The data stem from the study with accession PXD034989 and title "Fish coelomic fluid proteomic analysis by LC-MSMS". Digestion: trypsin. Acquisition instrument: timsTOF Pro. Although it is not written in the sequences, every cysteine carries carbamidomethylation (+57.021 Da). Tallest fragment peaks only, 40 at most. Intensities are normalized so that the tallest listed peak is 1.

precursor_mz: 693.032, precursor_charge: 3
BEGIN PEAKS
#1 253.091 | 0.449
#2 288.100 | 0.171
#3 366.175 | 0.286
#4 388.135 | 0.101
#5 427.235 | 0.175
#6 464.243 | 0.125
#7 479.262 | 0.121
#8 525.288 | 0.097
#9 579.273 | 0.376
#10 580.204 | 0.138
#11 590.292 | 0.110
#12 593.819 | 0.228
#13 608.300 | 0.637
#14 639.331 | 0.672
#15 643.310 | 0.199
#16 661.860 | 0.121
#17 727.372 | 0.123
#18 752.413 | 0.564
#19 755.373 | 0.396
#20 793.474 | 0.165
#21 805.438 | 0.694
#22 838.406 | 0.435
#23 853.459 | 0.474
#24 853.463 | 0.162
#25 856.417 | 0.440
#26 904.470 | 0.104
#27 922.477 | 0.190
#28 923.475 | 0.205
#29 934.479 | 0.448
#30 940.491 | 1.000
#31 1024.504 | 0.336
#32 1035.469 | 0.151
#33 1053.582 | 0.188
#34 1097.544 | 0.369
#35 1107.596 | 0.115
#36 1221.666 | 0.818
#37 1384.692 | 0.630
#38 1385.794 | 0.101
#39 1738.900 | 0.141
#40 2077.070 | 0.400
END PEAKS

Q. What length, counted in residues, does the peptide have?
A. Length: 18 residues.

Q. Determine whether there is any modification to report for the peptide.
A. No modification to report.

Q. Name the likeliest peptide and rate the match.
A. DHILEFTPALSTLNNHVR
Reliability: 0.99
Could also be: n/a

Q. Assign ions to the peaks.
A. 253.091 b2; 366.175 b3; 427.235 y7^2; 479.262 b4; 525.288 y4; 590.292 b5-H2O; 608.300 b5; 639.331 y5; 661.860 y12^2; 727.372 a6; 752.413 y6; 755.373 b6; 838.406 b7-H2O; 853.463 y7; 856.417 b7; 922.477 y8-H2O; 923.475 y8-NH3; 940.491 y8; 1024.504 b9; 1053.582 y9; 1107.596 y10-NH3; 1221.666 y11; 2077.070 precursor

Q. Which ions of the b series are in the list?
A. b2, b3, b4, b5, b6, b7 and b9.